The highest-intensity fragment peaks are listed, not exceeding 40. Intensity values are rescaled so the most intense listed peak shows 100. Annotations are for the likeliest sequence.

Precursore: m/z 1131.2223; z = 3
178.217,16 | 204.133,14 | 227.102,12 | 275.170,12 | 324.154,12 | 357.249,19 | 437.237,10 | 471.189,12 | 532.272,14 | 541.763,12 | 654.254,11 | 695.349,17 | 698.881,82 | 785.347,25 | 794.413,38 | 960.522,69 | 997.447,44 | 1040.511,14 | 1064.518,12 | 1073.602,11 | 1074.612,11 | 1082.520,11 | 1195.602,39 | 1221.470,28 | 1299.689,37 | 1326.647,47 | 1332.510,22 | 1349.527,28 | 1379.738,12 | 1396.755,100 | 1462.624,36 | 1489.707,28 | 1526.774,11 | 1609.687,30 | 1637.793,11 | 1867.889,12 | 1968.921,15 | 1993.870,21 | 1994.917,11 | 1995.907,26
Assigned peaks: 357.25: y(3) | 960.52: y(9) | 1073.60: y(10) | 1396.76: y(13) | 698.88: y(13)^2 | 695.35: b(6) | 794.41: b(7) | 1082.52: b(10) | 541.76: b(10)^2 | 1195.60: b(11) | 1326.65: b(12) | 1489.71: b(13) | 1995.91: b(17) | 1379.74: y(13)-NH3 | 1064.52: b(10)-H2O | 227.10: internal EP | 324.15: internal EPP | 437.24: internal PPEL | 1074.61: y(10)+i
Candidate peptides:
#1 (-17.03)-QRQEGIVSNSIMYFTEEPPELPANSPHPLK, 0.90
Calculated mass: 3390.6554 Da
Precursor mass error: -3.1 ppm
Share of listed intensity explained: 57%
Source protein: H(+)/Cl(-) exchange transporter 4 (CLCN4, P51793)
Residues: 663-692
Observed mass: 3390.645 Da
Order not shown by the fragments: Q1-I6, S8-S10, F14-E17, P18-E20, P22-H27, P28-K30
Likely interfering peptide: GVIPSSLFLQDDEDDDELAGK [z=2] - 204.13: y(2) | 275.17: y(3) | 1221.47: y(11) | 1349.53: y(12) | 1609.69: y(14) | 1993.87: y(18)

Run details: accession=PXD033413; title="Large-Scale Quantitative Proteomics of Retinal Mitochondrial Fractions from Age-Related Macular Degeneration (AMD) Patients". The sample was sourced from Homo sapiens. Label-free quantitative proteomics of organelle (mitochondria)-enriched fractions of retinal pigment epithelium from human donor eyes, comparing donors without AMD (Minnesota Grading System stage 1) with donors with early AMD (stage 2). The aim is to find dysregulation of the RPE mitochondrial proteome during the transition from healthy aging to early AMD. Sample details: material: retinal pigment epithelium, organelle-enriched fraction; clinical group: early AMD (Minnesota Grading System stage 2). The protease here was trypsin. The instrument was Orbitrap Fusion Lumos.